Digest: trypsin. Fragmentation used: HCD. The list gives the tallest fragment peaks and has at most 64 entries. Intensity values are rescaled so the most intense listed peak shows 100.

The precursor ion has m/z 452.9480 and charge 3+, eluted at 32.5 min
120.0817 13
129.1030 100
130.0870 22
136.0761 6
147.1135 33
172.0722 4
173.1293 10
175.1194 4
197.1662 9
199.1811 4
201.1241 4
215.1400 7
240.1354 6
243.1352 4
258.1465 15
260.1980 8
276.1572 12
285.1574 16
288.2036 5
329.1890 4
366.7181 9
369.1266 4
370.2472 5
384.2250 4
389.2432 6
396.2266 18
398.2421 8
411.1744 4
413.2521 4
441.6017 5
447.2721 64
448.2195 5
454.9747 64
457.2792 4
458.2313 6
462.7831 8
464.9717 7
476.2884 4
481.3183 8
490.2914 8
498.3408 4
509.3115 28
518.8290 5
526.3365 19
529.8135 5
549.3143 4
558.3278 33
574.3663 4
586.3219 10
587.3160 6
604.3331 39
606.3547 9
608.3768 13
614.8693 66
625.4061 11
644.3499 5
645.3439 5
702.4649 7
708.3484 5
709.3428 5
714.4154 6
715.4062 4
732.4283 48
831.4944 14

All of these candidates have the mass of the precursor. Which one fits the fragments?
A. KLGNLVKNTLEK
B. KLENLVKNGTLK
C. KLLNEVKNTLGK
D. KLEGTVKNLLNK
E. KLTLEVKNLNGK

Choose A, KLGNLVKNTLEK.

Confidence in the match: confident, 99%
Marked peaks: 129.1030 (y1-H2O), 130.0870 (y1-NH3), 147.1135 (y1), 172.0722 (internal GN), 215.1400 (internal TL), 243.1352 (internal LE), 258.1465 (y2-H2O), 276.1572 (y2), 285.1574 (internal LGN), 366.7181 (y6^2+), 384.2250 (internal GNLV), 389.2432 (y3), 396.2266 (b4-NH3), 398.2421 (internal LGNL), 413.2521 (b4), 447.2721 (p-NH3^3+), 457.2792 (internal KNTL), 476.2884 (b9-NH3^2+), 490.2914 (y4), 498.3408 (a5), 509.3115 (b5-NH3), 526.3365 (b5), 529.8135 (y9^2+), 558.3278 (y10^2+), 586.3219 (y5-H2O), 604.3331 (y5), 606.3547 (y11-NH3^2+), 608.3768 (b6-NH3), 614.8693 (y11^2+), 625.4061 (b6), 714.4154 (y6-H2O), 715.4062 (y6-NH3), 732.4283 (y6), 831.4944 (y7)